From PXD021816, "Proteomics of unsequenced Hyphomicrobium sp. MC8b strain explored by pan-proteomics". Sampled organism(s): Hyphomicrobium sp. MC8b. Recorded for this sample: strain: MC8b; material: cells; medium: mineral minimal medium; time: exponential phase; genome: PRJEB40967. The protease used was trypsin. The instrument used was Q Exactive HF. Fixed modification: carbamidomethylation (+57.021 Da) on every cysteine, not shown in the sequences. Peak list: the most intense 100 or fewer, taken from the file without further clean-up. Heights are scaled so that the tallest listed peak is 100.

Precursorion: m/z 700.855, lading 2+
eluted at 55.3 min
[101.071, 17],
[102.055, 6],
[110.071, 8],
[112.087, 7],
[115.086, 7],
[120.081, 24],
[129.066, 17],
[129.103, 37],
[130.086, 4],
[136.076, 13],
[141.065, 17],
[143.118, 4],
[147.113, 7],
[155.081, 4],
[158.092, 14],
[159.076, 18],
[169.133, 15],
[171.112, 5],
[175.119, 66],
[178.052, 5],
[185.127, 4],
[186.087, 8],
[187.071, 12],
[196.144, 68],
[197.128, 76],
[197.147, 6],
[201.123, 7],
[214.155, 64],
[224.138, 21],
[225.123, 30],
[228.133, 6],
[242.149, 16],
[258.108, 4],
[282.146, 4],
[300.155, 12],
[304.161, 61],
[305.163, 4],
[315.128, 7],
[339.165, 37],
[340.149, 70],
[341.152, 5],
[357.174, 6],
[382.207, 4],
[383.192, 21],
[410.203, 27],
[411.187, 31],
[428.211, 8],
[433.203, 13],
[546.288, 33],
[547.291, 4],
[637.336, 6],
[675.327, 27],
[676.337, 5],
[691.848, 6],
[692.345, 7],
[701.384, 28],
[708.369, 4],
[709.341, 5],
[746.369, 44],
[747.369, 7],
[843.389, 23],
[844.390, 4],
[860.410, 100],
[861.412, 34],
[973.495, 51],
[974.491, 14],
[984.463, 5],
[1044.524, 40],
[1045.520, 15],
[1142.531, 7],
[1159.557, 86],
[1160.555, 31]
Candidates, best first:
- QLDALNAELEER | 0.99
Modifications: none; Molecular formula: C58H97N17O23; Monoisotopic mass: 1399.6943 Da; Intensity explained: 74%; Bond coverage: 10 of 11; Observed mass: 1399.695 Da
Ions assigned: 860.410 y7 | 1159.557 y10 | 340.149 b3-NH3 | 175.119 y1 | 214.155 a2 | 304.161 y2 | 973.495 y8 | 746.369 y6 | 1044.524 y9 | 339.165 b3-H2O | 861.412 y7 iso1 | 546.288 y4 | 1160.555 y10 iso1 | 411.187 b4-NH3 | 225.123 b2-NH3 | 675.327 y5 | 410.203 b4-H2O | 843.389 y7-NH3 | 224.138 b2-H2O | 159.076 internal-DA-CO | 101.071 a1 | 242.149 b2 | 1045.520 y9 iso1 | 974.491 y8 iso1 | 158.092 y1-NH3 | 433.203 y3 | 187.071 internal-DA | 300.155 internal-LDA | 186.087 internal-NA | 428.211 b4 | 1142.531 y10-NH3 | 747.369 y6 iso1 | 692.345 precursor-NH3++ | 112.087 immonium R-NH3 | 315.128 internal-NAE | 691.848 precursor-H2O++ | 357.174 b3 | 637.336 b6-H2O | 102.055 immonium E | 228.133 internal-LN | 341.152 b3-NH3 iso1 | 844.390 y7-NH3 iso1 | 305.163 y2 iso1 | 185.127 internal-AL | 708.369 b7-H2O | 547.291 y4 iso1